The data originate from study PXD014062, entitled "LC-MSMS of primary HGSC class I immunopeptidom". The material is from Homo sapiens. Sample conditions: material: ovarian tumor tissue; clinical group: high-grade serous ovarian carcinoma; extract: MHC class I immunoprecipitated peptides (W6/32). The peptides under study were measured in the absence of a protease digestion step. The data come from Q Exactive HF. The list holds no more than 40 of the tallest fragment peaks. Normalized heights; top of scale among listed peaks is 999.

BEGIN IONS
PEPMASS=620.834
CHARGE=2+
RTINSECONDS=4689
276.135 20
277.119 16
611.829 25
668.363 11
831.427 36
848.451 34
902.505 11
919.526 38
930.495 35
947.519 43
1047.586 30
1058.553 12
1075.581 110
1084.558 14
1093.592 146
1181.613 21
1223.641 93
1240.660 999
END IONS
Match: RPRGFAYVQF (confidence 0.90)
Modifications: none
Elemental formula: C59H85N17O13
Theoretical neutral mass: 1239.6513 Da
Explained intensity: 84%
Bonds covered: 4 of 9
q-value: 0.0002
Precursor neutral mass: 1239.653 Da
Order not shown by the fragments: P2-Y7
Peaks accounted for: 1240.660 precursor, 1075.581 b9, 947.519 b8, 919.526 a8, 831.427 b7-NH3, 930.495 b8-NH3, 848.451 b7, 1047.586 a9, 611.829 precursor-H2O++, 276.135 y2-H2O, 277.119 y2-NH3, 1084.558 y9, 1058.553 b9-NH3, 668.363 b6-NH3